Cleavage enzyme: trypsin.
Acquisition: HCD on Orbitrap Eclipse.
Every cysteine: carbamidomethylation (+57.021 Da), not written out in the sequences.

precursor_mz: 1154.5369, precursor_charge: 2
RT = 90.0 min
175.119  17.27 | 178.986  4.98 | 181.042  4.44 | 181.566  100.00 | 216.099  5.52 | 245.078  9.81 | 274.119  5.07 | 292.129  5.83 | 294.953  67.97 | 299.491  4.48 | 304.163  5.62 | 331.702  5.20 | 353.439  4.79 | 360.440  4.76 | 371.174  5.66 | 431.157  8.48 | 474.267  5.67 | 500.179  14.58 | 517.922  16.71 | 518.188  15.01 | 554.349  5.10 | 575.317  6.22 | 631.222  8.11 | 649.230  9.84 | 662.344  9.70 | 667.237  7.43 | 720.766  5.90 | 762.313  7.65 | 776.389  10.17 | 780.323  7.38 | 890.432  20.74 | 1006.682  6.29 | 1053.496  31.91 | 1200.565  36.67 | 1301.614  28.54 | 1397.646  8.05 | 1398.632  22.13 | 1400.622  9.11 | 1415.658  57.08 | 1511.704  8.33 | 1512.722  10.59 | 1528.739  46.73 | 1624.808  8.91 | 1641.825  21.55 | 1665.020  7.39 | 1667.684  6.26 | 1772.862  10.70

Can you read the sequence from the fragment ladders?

Neutral mass 2307.059 Da (precursor m/z 1154.5369, 2+).

The y-ion series, read from the C-terminus, with a start of 19.018 (water plus a proton):
y1 175.119: +156.101 = R
y2 304.163: +129.044 = E
y? 474.267: +170.104 = a gap consistent with A + V, or G + L/I
y? 575.317: +101.050 = T
y? 662.344: +87.027 = S
y? 776.389: +114.045 = N
y? 890.432: +114.043 = N
y? 1053.496: +163.064 = Y
y? 1200.565: +147.069 = F
y? 1301.614: +101.049 = T
y? 1415.658: +114.044 = N
y? 1528.739: +113.081 = L/I
y? 1641.825: +113.086 = L/I
y? 1772.862: +131.037 = M
The whole peptide (MH+) lies 535.20 above the last y ion, matching a gap, left open

In the b series, reading runs from the N-terminus and begins at a proton (1.007):
b2 245.078: +244.071 = a gap consistent with D + E, or M(+15.99) + P
b? 667.237: +422.159 = a gap, left open
b? 780.323: +113.086 = L/I

The complement of y 1772.862 lies 291.13 from b 245.078: a gap consistent with Q + Y

Partial sequence: <244.071><291.13>MLLNTFYNNST<170.104>ER. Any L could be I.

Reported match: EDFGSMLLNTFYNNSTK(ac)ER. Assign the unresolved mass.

- ED: calculated 244.070, observed 244.071
- FGS: calculated 291.122, observed 291.13
- K(ac): calculated 170.106, observed 170.104
Total: 2307.048 Da calculated, 2307.059 Da from the precursor.

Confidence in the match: confident, 99%
Peak assignments:
y1: 175.119
int NT: 216.099
b2: 245.078
int FGS-H2O: 274.119
int FGS: 292.129
y2: 304.163
b4-H2O: 431.157
y3: 474.267
b5-H2O: 518.188
y4: 575.317
b6-H2O: 649.230
y5: 662.344
b6: 667.237
b7-H2O: 762.313
y6: 776.389
b7: 780.323
y7: 890.432
y8: 1053.496
y9: 1200.565
y10: 1301.614
y11-H2O: 1397.646
y11-NH3: 1398.632
b12-H2O: 1400.622
y11: 1415.658
y12-NH3: 1511.704
y12: 1528.739
y13-NH3: 1624.808
y13: 1641.825
y14: 1772.862